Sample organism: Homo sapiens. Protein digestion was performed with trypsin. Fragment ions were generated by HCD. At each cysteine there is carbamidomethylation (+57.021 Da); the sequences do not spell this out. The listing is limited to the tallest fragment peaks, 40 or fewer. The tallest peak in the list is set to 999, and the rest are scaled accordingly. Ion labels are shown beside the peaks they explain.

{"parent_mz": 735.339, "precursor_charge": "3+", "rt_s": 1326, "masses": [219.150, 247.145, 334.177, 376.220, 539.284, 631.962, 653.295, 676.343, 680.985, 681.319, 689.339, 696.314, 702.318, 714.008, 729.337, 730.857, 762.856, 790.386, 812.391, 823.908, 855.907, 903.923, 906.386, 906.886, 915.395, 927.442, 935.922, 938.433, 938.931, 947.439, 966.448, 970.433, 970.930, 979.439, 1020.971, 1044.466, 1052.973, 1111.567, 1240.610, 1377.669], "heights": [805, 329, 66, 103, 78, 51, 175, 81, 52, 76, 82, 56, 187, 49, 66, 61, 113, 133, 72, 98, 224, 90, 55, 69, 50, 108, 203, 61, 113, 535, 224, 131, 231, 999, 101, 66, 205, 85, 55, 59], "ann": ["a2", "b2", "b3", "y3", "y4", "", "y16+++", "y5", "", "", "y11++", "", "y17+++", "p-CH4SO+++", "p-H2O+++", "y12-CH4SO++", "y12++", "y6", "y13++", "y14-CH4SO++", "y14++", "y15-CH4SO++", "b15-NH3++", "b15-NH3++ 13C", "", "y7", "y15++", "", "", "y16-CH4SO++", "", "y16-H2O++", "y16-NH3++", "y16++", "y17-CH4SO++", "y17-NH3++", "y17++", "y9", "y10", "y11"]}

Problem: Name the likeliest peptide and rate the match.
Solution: VFSCSVM[Oxidation]HEALHNHYTQK
Reliability: confident, 99%